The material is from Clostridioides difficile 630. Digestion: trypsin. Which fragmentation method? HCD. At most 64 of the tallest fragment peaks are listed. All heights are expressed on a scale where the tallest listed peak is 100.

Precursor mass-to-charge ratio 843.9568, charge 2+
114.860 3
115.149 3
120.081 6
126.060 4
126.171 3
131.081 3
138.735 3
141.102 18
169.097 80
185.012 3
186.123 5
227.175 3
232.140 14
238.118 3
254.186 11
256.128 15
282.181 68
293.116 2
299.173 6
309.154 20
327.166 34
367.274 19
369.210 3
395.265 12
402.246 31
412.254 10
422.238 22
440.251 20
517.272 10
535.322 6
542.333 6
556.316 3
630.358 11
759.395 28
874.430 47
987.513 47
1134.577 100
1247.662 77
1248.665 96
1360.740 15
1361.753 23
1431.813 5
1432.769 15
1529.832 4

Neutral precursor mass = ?
By the relation M = (m/z − 1.00728) × 2, M is 1685.899 Da.

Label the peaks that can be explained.
mz,ion
120.08,F immonium
131.08,a2
141.10,AP-CO internal
169.10,AP internal
227.18,II internal
232.14,y2
238.12,b3-H2O
256.13,b3
282.18,PAI internal
299.17,a4
309.15,b4-H2O
327.17,b4
395.27,PAII internal
402.25,y4
412.25,a5
422.24,b5-H2O
440.25,b5
517.27,y5
535.32,b6-H2O
542.33,PAIIF internal
630.36,y6
759.40,y7
874.43,y8
987.51,y9
1134.58,y10
1247.66,y11
1248.67,y11 isotope
1360.74,y12
1361.75,y12 isotope

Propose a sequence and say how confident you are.
SAPAIIFIDEIDAVGR (confident)

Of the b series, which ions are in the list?
b3, b4 and b5.

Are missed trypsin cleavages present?
Count: 0.